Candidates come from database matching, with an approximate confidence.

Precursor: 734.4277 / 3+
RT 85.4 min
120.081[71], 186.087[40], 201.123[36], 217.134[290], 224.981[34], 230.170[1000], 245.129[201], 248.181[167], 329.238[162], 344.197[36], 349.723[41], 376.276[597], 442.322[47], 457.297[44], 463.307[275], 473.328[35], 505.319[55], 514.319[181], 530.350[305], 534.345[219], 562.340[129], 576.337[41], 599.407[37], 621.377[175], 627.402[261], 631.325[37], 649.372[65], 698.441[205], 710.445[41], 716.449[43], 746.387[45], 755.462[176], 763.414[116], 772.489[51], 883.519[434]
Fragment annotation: cleaved tag (230.170); y1 (376.276); b7 (883.519); PF-CO internal (217.134); b4 (627.402); b5 (698.441); PF internal (245.129); b3 (514.319); b6 (755.462); b1 (329.238); y3 (562.340); y5 (763.414); imm F (120.081); y4 (649.372); y2 (505.319); y5-NH3 (746.387); b2 (457.297); QG internal (186.087); a4 (599.407); PFV internal (344.197)
Putative peptide: [+229.1629]-VQGIAGQPFVVLNSGEK[+229.1629]
How sure: very strong, 99%
Modifications: a TMT 6/10/11-plex tag on the N-terminus and a TMT 6/10/11-plex tag on K17
Chemical formula: C94[13C]8H167N23[15N]2O28
Precursor mass error: -0.4 ppm
Bonds covered: 12 of 16
Source protein: Cingulin (Cgn, P59242)
Measured neutral mass: 2200.261 Da

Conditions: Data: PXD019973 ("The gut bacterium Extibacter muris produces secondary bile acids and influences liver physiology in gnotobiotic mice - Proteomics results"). The sample was prepared from Mus musculus. Enzymatic digestion was performed using trypsin. Acquisition instrument: Q Exactive HF.